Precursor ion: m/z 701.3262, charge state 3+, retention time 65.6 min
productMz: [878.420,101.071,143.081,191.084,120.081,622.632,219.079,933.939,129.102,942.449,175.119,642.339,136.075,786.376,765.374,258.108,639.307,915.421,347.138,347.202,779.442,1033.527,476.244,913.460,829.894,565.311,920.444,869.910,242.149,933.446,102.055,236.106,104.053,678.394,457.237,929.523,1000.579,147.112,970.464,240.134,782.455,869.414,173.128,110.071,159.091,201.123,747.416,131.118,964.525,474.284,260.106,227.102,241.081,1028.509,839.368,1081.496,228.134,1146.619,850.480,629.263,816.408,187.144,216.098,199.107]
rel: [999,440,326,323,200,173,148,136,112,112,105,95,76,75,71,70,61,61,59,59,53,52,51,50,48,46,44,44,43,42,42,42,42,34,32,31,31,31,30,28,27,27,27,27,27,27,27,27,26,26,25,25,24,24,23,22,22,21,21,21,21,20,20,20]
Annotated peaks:
ion	m/z
y1 +R	175.119
y3 +TA	347.202
y4 +E	476.244
y5 +Y	639.307
y6 +F	786.376
y7 +E	915.421
y8 +I	1028.509
y10++ +RV	642.339
y12++ +MD	765.374
y13++ +E	829.894
y14++ +P	878.420
y15++ +Q	942.449
b2 +SM	219.079
b3 +Q	347.138
y14-H2O++	869.414
y14-NH3++	869.910
y15-H2O++	933.446
y15-NH3++	933.939
a2	191.084
int PE-CO	199.107
int PE	227.102
int MQ	260.106
imm Q	101.071
imm E	102.055
imm M	104.053
imm F	120.081
imm Y	136.075
Candidates, best first:
#1 SMQPEMDRVIEFYETAR 99%
Elemental formula: C90H140N24O30S2 | Calculated mass: 2100.9609 Da | Bond coverage: 12 of 16 | From protein: Dynein regulatory complex subunit 7 (DRC7, Q8IY82) | Residues: 518-534 | Protein's organism: Homo sapiens | Residues whose order the peaks leave open: S1-M2, M6-D7, R8-V9, T15-A16

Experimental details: The sample derives from Homo sapiens. Experimental condition: material: ejaculated spermatozoa. Proteolytic enzyme: trypsin. Precursor fragmentation: HCD.